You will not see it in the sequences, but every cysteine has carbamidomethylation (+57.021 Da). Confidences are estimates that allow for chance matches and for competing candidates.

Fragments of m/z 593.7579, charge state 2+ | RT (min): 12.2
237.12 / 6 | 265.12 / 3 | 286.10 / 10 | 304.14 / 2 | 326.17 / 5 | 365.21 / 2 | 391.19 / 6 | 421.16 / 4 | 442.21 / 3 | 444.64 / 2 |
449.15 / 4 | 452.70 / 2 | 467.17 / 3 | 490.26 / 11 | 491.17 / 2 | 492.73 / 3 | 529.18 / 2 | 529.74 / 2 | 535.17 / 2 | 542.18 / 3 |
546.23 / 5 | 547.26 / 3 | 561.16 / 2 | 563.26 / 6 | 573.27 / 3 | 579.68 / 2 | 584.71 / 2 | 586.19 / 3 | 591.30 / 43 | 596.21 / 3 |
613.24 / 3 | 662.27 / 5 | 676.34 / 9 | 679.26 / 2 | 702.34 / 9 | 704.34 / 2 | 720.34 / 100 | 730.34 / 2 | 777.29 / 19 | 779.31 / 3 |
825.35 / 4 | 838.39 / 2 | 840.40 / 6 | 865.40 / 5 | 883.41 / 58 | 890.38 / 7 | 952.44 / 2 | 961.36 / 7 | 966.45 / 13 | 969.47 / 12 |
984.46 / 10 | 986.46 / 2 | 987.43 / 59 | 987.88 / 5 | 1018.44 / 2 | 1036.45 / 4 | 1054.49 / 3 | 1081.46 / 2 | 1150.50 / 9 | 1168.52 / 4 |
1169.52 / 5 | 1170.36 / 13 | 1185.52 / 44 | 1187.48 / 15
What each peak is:
ion	m/z
y3 +ESR	391.19
y4 +V	490.26
y5 +T	591.30
y6 +E	720.34
y7 +Y	883.41
y7(2+)	442.21
y8 +T	984.46
y8(2+)	492.73
b4	467.17
b5 +E	596.21
y6-18	702.34
y7-18	865.40
y8-18	966.45
b3-18	286.10
b4-18	449.15
b6-18	679.26
First choice: DSTYETVESR [almost certain, 99%]
Chemical formula: C48H75N13O22 | Monoisotopic mass: 1185.5150 Da | Intensity explained: 48% | Protein's organism: Periconia digitata | Neutral mass: 1185.501 Da | Order not fixed by the main ion series: D1-S2, E8-R10

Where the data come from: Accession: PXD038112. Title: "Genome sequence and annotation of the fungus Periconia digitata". The sample comes from Periconia digitata. Conditions of this sample: strain: Y3 (CNCM I-4278); material: mycelium. Cleavage enzyme: trypsin. The data come from timsTOF Pro.